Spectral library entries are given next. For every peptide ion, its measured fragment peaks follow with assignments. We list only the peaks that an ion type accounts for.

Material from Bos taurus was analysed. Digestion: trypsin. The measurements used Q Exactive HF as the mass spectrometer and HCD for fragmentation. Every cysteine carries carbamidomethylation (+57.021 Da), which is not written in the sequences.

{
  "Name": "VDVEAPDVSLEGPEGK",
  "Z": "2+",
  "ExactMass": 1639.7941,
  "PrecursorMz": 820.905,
  "msms": [[187.108, 16, "a2"], [201.086, 5, "int EA"], [201.123, 7, "int SL"], [204.134, 9, "y2"], [215.103, 34, "b2"], [229.118, 21, "int VE"], [286.173, 5, "a3"], [300.155, 21, "int VEA"], [314.172, 26, "b3"], [315.168, 6, "y3-H2O"], [344.145, 20, "int DVE"], [430.229, 6, "y4"], [443.216, 16, "b4"], [487.252, 29, "y5"], [514.251, 16, "b5"], [564.282, 5, "y11++"], [616.294, 11, "y6"], [816.408, 19, "y8"], [915.471, 9, "y9"], [1030.500, 5, "y10"], [1127.556, 100, "y11"], [1198.593, 23, "y12"]]
}
Posterior probability: 99%